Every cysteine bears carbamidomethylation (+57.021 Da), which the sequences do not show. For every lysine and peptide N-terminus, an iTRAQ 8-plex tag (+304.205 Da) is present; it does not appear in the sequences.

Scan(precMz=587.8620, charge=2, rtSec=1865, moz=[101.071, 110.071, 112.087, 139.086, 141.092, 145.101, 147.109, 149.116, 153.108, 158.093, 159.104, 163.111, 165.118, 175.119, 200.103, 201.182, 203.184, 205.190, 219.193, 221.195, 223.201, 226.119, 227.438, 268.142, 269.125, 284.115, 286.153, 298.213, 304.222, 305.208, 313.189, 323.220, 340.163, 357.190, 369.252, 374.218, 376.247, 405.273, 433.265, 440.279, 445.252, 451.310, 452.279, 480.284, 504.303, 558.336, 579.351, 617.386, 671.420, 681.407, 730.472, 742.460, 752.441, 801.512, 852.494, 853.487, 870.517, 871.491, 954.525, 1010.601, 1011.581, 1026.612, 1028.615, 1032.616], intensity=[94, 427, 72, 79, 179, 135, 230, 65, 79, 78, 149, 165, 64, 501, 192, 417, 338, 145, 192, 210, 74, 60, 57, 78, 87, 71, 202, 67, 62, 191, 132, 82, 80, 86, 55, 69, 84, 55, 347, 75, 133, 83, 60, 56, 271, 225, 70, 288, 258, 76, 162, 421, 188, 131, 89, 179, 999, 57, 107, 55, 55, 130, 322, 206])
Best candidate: QAILAAQR [very high]
PTMs: only the fixed ones
Theoretical neutral mass: 1173.7137 Da
Bonds covered: 6 of 7
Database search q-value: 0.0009
Protein's organism: Capra hircus
Neutral mass: 1173.709 Da
Peak annotations: 175.12 y1, 742.46 y7, 433.27 b1, 617.39 b3, 504.30 b2, 671.42 y6, 558.34 y5, 286.15 y2-NH3, 730.47 b4, 445.25 y4, 801.51 b5, 101.07 Q immonium, 357.19 y3-NH3, 158.09 y1-NH3, 112.09 R-NH3 immonium, 579.35 precursor-NH3++, 374.22 y3, 298.21 int. AIL, 369.25 int. AILA, 405.27 a1

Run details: Organism of origin: Capra hircus. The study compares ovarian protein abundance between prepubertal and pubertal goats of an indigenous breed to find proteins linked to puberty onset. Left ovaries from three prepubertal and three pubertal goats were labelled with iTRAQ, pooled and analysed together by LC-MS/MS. Recorded for this sample: strain: Anhui white goat; material: ovary; itraq mix: prepubertal and pubertal ovaries. Digestion of the proteins employed trypsin. Recorded on Q Exactive HF.